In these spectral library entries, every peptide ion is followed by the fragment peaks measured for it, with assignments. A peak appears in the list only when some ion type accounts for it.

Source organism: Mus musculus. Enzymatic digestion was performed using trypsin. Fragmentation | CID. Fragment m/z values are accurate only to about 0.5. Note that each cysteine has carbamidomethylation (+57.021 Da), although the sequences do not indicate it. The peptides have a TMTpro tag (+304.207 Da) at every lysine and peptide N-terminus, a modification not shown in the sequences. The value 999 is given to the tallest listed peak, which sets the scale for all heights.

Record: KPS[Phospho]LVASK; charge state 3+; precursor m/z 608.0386
BEGIN PEAKS
369.31 <999> b1^2+
451.32 <272> y1
452.39 <320> b3-98^2+
509.01 <300> b4-98^2+
538.30 <261> y2
539.35 <61> y2 isotope
593.80 <377> b6-98^2+
642.77 <176> b6^2+
708.39 <100> y4
737.50 <163> b1
821.45 <102> y5
987.55 <264> y7-98
988.74 <159> y7-98 isotope
1085.65 <62> y7
END PEAKS
Conf.: 99%

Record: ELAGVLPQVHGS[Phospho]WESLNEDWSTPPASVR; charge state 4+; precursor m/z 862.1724
BEGIN PEAKS
313.91 <121> y6^2+
361.27 <74> y3
626.31 <999> y6
627.25 <380> y6 isotope
675.30 <48> b4
727.41 <268> y7
728.40 <74> y7 isotope
814.32 <295> y8
815.42 <103> y8 isotope
844.52 <98> y15^2+
887.49 <124> b6
888.61 <46> b6 isotope
928.86 <85> y16-17^2+ or y16-18^2+
944.80 <474> b14^2+
987.97 <53> b15^2+
1035.69 <269> b16-18^2+
1044.91 <372> b16^2+
1052.65 <40> b17-98^2+
1165.98 <95> b18^2+
1174.78 <38> b19-98^2+
END PEAKS
Conf.: 95%

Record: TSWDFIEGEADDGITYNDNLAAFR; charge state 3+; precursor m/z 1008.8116
BEGIN PEAKS
322.18 <79> y2
393.27 <189> y3
394.22 <60> y3 isotope
406.18 <85> b1
464.30 <217> y4
577.32 <55> y5
620.94 <102> b8^2+
679.28 <74> b3
685.50 <117> b9^2+
691.38 <93> y6
721.06 <146> b10^2+
794.33 <97> b4
806.35 <105> y7
828.48 <56> y15^2+
855.64 <134> b13-18^2+
864.76 <751> b13^2+
912.06 <60> b14-18^2+
920.47 <604> y8
921.55 <984> y17^2+
941.46 <190> b5
942.49 <109> b5 isotope
962.38 <140> b15-18^2+
986.40 <127> y18^2+
1054.56 <432> b6
1055.54 <217> b6 isotope
1083.47 <361> y9
1084.47 <256> y9 isotope
1183.50 <299> b7
1184.45 <999> y10
1240.49 <46> b8
1281.45 <576> b20^2+
1297.72 <59> y11
1354.60 <79> y12
1355.62 <83> y12 isotope
1369.62 <214> b9
1370.61 <201> b9 isotope
1440.68 <69> b10
1555.74 <47> b11
1670.75 <66> b12
1671.69 <81> b12 isotope
1727.73 <52> b13
1728.76 <65> b13 isotope
1840.82 <98> b14
END PEAKS
Conf.: 99%

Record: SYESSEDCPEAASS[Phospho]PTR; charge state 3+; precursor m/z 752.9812
BEGIN PEAKS
373.22 <255> y3
498.33 <920> y9^2+
540.20 <378> y4
541.28 <73> y4 isotope
578.47 <543> y10^2+
627.22 <598> y5
628.15 <150> y5 isotope
631.88 <484> b8^2+
635.88 <229> y11^2+
684.34 <406> b3
694.97 <543> y13-98^2+
698.36 <732> y6
744.10 <808> y13^2+
769.26 <364> y7
770.09 <96> y7 isotope
771.34 <411> b4
772.35 <93> b4 isotope
780.56 <999> b11^2+
815.75 <995> b12^2+
850.38 <128> b13-18^2+
858.29 <148> b5
859.40 <506> b13^2+
987.41 <238> b6
988.50 <69> b6 isotope
995.46 <928> y9
996.51 <283> y9 isotope
1102.37 <270> b7
1103.55 <119> b7 isotope
1262.49 <642> b8
1263.67 <456> b8 isotope
END PEAKS
Conf.: 95%